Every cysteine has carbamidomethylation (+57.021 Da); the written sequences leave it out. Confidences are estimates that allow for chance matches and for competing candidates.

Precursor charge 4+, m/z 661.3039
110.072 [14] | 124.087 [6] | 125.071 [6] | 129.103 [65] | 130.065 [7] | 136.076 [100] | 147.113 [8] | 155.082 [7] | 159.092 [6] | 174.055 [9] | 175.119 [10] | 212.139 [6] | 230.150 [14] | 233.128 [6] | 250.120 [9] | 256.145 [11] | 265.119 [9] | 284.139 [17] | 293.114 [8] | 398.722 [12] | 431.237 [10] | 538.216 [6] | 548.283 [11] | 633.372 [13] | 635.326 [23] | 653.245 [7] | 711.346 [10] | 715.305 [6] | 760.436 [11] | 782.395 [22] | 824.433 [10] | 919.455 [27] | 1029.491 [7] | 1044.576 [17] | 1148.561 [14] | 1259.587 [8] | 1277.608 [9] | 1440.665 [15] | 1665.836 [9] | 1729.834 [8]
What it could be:
#1 TKPWTGGTDEEYETQHFGFGAQR	fairly confident, 90%
Formula: C117H164N32O39 | Theoretical neutral mass: 2641.1833 Da | Error: +1.2 ppm | Share of listed intensity explained: 58% | Residues whose order the peaks leave open: T1-K2, P3-E11, T14-Q15, G18-F19, G20-Q22
Fragment matches:
Imm-H: 110.072
Imm-Y: 136.076
Imm-W: 159.092
y1: 175.119
b2-H2O: 212.139
b2: 230.150
internal PW-CO: 256.145
internal EY-CO: 265.119
internal PW: 284.139
internal EY: 293.114
y4: 431.237
y6: 635.326
b7-NH3: 711.346
y7: 782.395
y8: 919.455
y10: 1148.561
y11-H2O: 1259.587
y11: 1277.608
y12: 1440.665

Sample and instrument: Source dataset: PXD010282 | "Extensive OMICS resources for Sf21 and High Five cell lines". Species in the dataset: Spodoptera frugiperda and Trichoplusia ni. Conditions of this sample: strain: Sf21; material: cells; extract: tryptic peptides, high pH reversed-phase prefractionated; method: MaxQuant Andromeda peak list, HCD FTMS. Digestion protease: trypsin. Fragment peaks have been charge-reduced to 1+ wherever their charge could be determined.